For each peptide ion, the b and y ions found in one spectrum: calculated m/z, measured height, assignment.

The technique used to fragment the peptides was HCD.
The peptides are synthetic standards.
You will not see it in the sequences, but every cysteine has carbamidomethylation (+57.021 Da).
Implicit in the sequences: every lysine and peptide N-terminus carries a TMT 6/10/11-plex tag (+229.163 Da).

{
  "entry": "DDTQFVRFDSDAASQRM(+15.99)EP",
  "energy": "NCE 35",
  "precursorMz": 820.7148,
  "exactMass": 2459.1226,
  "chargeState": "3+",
  "peak_list": [[116.071, 14, "y1"], [345.197, 14, "b1"], [460.224, 43, "b2"], [546.288, 19, "b7++"], [561.272, 5, "b3"], [677.335, 71, "b9++"], [689.330, 33, "b4"], [778.365, 100, "b11++"], [813.883, 19, "b12++"], [836.399, 29, "b5"], [849.402, 24, "b13++"], [892.918, 14, "b14++"], [905.415, 14, "y8"], [935.467, 14, "b6"], [956.947, 14, "b15++"], [1000.960, 5, "y17++"], [1107.474, 5, "y10"]]
}

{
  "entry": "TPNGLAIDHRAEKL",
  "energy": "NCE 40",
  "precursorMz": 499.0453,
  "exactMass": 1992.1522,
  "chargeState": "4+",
  "peak_list": [[328.205, 2, "y6+++"], [331.218, 38, "b1"], [366.547, 1, "y7+++"], [404.242, 1, "y8+++"], [423.274, 3, "y5++"], [427.921, 1, "y9+++"], [489.360, 5, "y2"], [491.803, 100, "y6++"], [542.314, 8, "b3"], [549.317, 19, "y7++"], [599.335, 54, "b4"], [605.859, 15, "y8++"], [618.402, 3, "y3"], [641.377, 42, "y9++"], [689.440, 8, "y4"], [697.919, 2, "y10++"], [712.419, 7, "b5"], [726.430, 3, "y11++"], [783.456, 4, "b6"]]
}

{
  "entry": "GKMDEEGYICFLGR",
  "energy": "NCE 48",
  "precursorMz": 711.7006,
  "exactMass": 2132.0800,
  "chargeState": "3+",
  "peak_list": [[175.119, 90, "y1"], [232.140, 30, "y2"], [287.192, 19, "b1"], [322.728, 10, "b2++"], [345.224, 17, "y3"], [388.249, 7, "b3++"], [445.762, 100, "b4++"], [492.293, 16, "y4"], [510.283, 26, "b5++"], [574.805, 42, "b6++"], [603.315, 76, "b7++"], [644.450, 3, "b2"], [652.324, 15, "y5"], [684.847, 20, "b8++"], [741.389, 3, "b9++"], [765.408, 6, "y6"], [890.517, 8, "b4"], [928.471, 3, "y7"], [985.492, 12, "y8"], [1114.535, 5, "y9"], [1148.602, 4, "b6"], [1205.624, 4, "b7"], [1243.578, 7, "y10"], [1358.604, 2, "y11"]]
}

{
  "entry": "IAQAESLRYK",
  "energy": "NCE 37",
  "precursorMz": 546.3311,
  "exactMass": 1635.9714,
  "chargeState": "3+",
  "peak_list": [[343.254, 29, "b1"], [376.276, 82, "y1"], [404.766, 7, "y4++"], [414.291, 24, "b2"], [448.282, 65, "y5++"], [539.339, 56, "y2"], [542.350, 30, "b3"], [548.322, 6, "y7++"], [549.827, 19, "b8++"], [612.351, 13, "y8++"], [613.387, 28, "b4"], [647.869, 54, "y9++"], [742.430, 100, "b5"], [829.462, 16, "b6"]]
}

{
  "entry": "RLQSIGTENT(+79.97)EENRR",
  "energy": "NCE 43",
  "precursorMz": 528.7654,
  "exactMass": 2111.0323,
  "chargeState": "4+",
  "peak_list": [[166.114, 6, "y2++"], [175.119, 100, "y1"], [193.639, 16, "b1++"], [223.135, 62, "y3++"], [250.181, 5, "b2++"], [287.656, 30, "y4++"], [331.220, 6, "y2"], [352.178, 29, "y5++"], [357.727, 32, "b4++"], [386.271, 12, "b1"], [414.269, 20, "b5++"], [442.779, 51, "b6++"], [445.263, 6, "y3"], [493.303, 48, "b7++"], [499.355, 24, "b2"], [557.825, 68, "b8++"], [574.306, 10, "y4"], [614.846, 42, "b9++"], [703.348, 5, "y5"], [714.446, 6, "b4"], [884.552, 5, "b6"]]
}

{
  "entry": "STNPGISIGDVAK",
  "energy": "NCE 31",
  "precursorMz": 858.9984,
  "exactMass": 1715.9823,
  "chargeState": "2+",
  "peak_list": [[317.202, 25, "b1"], [376.276, 100, "y1"], [418.250, 25, "b2"], [447.313, 100, "y2"], [532.293, 100, "b3"], [546.381, 100, "y3"], [593.356, 12, "y10++"], [686.367, 25, "b5"], [718.430, 38, "y5"], [799.451, 50, "b6"], [831.514, 12, "y6"], [886.483, 25, "b7"], [918.546, 75, "y7"], [999.567, 12, "b8"], [1031.630, 12, "y8"], [1088.651, 12, "y9"], [1171.616, 75, "b10"], [1185.704, 88, "y10"], [1270.684, 25, "b11"], [1299.747, 12, "y11"], [1341.721, 25, "b12"]]
}

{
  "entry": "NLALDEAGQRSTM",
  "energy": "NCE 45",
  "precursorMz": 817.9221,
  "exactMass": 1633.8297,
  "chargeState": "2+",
  "peak_list": [[150.058, 7, "y1"], [338.138, 3, "y3"], [344.213, 100, "b1"], [457.297, 52, "b2"], [494.239, 6, "y4"], [528.334, 61, "b3"], [641.418, 17, "b4"], [679.319, 6, "y6"], [750.356, 16, "y7"], [756.445, 54, "b5"], [879.399, 22, "y8"], [885.488, 19, "b6"], [956.525, 4, "b7"], [994.426, 3, "y9"], [1013.547, 4, "b8"], [1107.510, 3, "y10"], [1178.547, 3, "y11"], [1291.631, 2, "y12"]]
}

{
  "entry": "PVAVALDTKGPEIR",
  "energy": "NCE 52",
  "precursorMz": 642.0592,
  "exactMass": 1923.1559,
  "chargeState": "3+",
  "peak_list": [[175.119, 100, "y1"], [288.203, 89, "y2"], [327.223, 8, "b1"], [417.246, 2, "y3"], [426.291, 69, "b2"], [497.328, 92, "b3"], [514.298, 12, "y4"], [515.316, 6, "y7++"], [571.320, 16, "y5"], [596.397, 39, "b4"], [667.434, 19, "b5"], [714.425, 7, "y11++"], [780.518, 2, "b6"], [895.545, 5, "b7"], [928.578, 3, "y6"], [996.593, 2, "b8"], [1029.625, 7, "y7"]]
}

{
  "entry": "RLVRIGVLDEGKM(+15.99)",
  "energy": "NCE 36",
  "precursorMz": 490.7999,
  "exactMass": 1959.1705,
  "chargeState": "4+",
  "peak_list": [[166.053, 31, "y1"], [193.639, 3, "b1++"], [252.180, 1, "b4+++"], [262.159, 4, "y2++"], [290.670, 3, "y3++"], [308.882, 2, "b6+++"], [341.904, 5, "b7+++"], [377.766, 2, "b4++"], [379.599, 7, "b8+++"], [386.271, 2, "b1"], [417.941, 100, "b9+++"], [460.956, 17, "b10+++"], [462.819, 4, "b6++"], [479.963, 11, "b11+++"], [499.355, 2, "b2"], [512.353, 11, "b7++"], [523.311, 7, "y2"], [568.895, 7, "b8++"], [580.333, 11, "y3"], [599.049, 31, "b12+++"], [626.409, 53, "b9++"], [690.930, 7, "b10++"], [709.375, 2, "y4"], [719.441, 5, "b11++"]]
}

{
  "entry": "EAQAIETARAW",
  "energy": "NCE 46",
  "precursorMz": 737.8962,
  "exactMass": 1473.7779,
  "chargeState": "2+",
  "peak_list": [[205.097, 18, "y1"], [276.134, 10, "y2"], [359.213, 54, "b1"], [430.250, 35, "b2"], [432.235, 5, "y3"], [503.272, 7, "y4"], [558.308, 95, "b3"], [604.320, 15, "y5"], [629.346, 100, "b4"], [733.363, 4, "y6"], [742.430, 26, "b5"], [846.447, 3, "y7"], [871.472, 18, "b6"], [917.484, 3, "y8"], [972.520, 4, "b7"], [1043.557, 3, "b8"], [1045.542, 2, "y9"], [1116.580, 7, "y10"]]
}

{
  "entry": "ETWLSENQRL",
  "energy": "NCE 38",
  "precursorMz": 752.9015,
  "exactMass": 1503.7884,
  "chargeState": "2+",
  "peak_list": [[132.102, 8, "y1"], [288.203, 12, "y2"], [359.213, 100, "b1"], [416.262, 8, "y3"], [460.260, 68, "b2"], [530.305, 36, "y4"], [646.340, 74, "b3"], [659.347, 12, "y5"], [687.354, 13, "b9++"], [746.379, 28, "y6"], [759.424, 61, "b4"], [846.456, 33, "b5"], [859.463, 24, "y7"], [975.498, 20, "b6"], [1045.542, 21, "y8"], [1089.541, 9, "b7"], [1146.590, 37, "y9"], [1217.600, 8, "b8"]]
}

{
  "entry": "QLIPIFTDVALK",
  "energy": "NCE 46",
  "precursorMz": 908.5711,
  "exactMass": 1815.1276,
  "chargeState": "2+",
  "peak_list": [[358.229, 100, "b1"], [376.276, 16, "y1"], [471.313, 51, "b2"], [489.360, 8, "y2"], [560.397, 7, "y3"], [584.397, 14, "b3"], [659.465, 5, "y4"], [774.492, 1, "y5"], [794.534, 1, "b5"]]
}

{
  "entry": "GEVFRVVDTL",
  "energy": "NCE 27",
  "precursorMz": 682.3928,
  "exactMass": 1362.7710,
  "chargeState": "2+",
  "peak_list": [[233.150, 2, "y2"], [409.740, 4, "b5++"], [416.234, 3, "b2"], [459.274, 1, "b6++"], [508.808, 4, "b7++"], [515.303, 1, "b3"], [566.322, 100, "b8++"], [616.845, 9, "b9++"], [948.551, 1, "y8"]]
}